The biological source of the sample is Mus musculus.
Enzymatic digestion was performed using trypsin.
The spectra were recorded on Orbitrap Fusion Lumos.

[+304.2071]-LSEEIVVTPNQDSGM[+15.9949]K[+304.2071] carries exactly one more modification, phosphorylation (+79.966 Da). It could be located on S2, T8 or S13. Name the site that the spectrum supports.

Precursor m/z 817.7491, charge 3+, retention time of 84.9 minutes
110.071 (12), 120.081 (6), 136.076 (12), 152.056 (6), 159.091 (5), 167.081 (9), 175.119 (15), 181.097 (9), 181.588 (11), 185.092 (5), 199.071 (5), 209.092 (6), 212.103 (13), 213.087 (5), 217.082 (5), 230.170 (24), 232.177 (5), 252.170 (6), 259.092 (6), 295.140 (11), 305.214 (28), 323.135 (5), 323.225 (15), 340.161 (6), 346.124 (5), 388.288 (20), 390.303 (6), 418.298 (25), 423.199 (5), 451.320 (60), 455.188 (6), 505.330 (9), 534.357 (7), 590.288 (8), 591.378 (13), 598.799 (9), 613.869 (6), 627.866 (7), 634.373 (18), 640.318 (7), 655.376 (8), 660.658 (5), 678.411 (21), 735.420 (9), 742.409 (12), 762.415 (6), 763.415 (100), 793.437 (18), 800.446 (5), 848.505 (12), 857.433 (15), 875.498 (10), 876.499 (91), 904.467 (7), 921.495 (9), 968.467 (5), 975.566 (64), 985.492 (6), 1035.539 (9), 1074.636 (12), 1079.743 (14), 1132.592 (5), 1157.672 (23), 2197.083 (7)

T8 fits y8(2+) at 598.799, y4 at 742.409 and y5 at 857.433; the alternative, S13, fails to. The evidence from b4 at 763.415, b5 at 876.499 and b6 at 975.566 fits T8 and not S2. [+304.2071]-LSEEIVVT[+79.9663]PNQDSGM[+15.9949]K[+304.2071], modified at T8.

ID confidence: 99%
Ions assigned:
  199.071 internal SE-H2O
  212.103 internal PN
  217.082 internal SE
  259.092 internal EE
  305.214 whole tag
  340.161 internal PNQ
  346.124 internal SEE
  390.303 a1
  418.298 b1
  451.320 y1
  455.188 internal PNQD
  505.330 b2
  534.357 y2-CH4SO
  590.288 y8-NH3(2+)
  591.378 y3-CH4SO
  598.799 y8(2+)
  634.373 b3
  640.318 y9-H3PO4(2+)
  655.376 y3
  678.411 y4-CH4SO
  735.420 a4
  742.409 y4
  763.415 b4
  793.437 y5-CH4SO
  848.505 a5
  857.433 y5
  876.499 b5
  921.495 y6-CH4SO
  968.467 y6-NH3
  975.566 b6
  985.492 y6
  1035.539 y7-CH4SO
  1074.636 b7
  1132.592 y8-CH4SO
  1157.672 b8-H3PO4